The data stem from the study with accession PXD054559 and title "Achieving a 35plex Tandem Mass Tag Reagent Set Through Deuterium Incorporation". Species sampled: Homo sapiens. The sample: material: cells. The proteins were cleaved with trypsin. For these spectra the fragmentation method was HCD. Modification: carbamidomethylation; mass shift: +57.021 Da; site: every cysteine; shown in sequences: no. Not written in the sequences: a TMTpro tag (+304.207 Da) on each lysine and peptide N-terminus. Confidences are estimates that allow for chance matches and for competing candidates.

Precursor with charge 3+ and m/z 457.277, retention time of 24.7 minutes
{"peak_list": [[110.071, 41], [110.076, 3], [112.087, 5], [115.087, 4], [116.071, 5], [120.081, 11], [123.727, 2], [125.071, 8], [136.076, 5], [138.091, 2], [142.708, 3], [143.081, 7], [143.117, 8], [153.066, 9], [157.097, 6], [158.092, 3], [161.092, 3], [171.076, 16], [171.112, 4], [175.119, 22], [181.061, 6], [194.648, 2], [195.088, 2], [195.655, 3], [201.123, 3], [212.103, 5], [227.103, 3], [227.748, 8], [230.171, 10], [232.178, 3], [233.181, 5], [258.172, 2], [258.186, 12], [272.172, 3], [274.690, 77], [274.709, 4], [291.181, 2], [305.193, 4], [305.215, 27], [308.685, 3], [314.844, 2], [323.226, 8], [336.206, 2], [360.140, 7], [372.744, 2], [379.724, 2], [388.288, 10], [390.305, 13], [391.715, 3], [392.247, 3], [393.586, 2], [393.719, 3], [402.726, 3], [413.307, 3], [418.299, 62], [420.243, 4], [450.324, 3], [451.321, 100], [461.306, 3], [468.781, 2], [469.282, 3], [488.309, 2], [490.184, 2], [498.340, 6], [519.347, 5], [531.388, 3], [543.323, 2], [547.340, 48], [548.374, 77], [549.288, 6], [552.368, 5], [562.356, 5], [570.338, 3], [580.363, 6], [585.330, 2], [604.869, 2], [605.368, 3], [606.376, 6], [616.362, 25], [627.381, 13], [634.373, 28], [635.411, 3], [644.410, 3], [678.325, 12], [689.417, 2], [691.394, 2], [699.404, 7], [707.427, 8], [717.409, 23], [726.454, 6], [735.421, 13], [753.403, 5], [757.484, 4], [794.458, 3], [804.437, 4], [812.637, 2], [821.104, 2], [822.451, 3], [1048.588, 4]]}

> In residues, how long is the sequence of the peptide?
Residue count: 7.

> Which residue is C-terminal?
The residue is lysine (K).

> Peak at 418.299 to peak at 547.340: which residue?
The difference is 129.041, which corresponds to glutamate (E), residue mass 129.043.

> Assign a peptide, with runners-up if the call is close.
IESTSPK (high) / LESTSPK (very low)
The sequence fits with Ile and with Leu.

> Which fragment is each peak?
451.321,y1
548.374,y2
274.690,y2^2
635.411,y3
418.299,b1
547.340,b2
634.373,b3
735.421,b4
822.451,b5
616.362,b3-H2O
717.409,b4-H2O
804.437,b5-H2O
390.305,a1
519.347,a2
606.376,a3
707.427,a4
794.458,a5
305.215,cleaved tag